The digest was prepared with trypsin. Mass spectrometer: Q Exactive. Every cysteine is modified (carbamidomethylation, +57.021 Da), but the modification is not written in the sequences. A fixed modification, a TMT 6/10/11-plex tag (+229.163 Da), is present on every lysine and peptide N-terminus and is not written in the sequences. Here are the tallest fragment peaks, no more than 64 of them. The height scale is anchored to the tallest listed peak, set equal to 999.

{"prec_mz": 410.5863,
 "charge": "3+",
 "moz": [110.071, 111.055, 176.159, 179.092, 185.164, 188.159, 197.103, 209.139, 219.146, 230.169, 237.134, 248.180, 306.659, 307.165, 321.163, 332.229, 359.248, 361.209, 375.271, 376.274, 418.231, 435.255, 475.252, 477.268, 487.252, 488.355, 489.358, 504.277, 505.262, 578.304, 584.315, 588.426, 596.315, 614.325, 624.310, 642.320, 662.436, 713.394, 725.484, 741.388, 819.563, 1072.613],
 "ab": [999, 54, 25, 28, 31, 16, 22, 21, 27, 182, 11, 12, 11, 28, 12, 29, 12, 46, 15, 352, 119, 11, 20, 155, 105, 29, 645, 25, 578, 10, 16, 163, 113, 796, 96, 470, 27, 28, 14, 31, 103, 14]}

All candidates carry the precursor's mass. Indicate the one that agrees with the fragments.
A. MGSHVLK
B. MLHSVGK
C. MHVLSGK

Candidate A. Counting the matched b and y ions gives 9 for A, 2 for B and 2 for C.

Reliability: secure
Peak assignments:
mz,ion
376.274,y1
489.358,y2
588.426,y3
725.484,y4
361.209,b1
418.231,b2
505.262,b3
642.320,b4
741.388,b5
359.248,y1-NH3
487.252,b3-H2O
624.310,b4-H2O
477.268,a3
614.325,a4
713.394,a5
209.139,HV-CO internal
237.134,HV internal
110.071,imm(H)
230.169,intact tag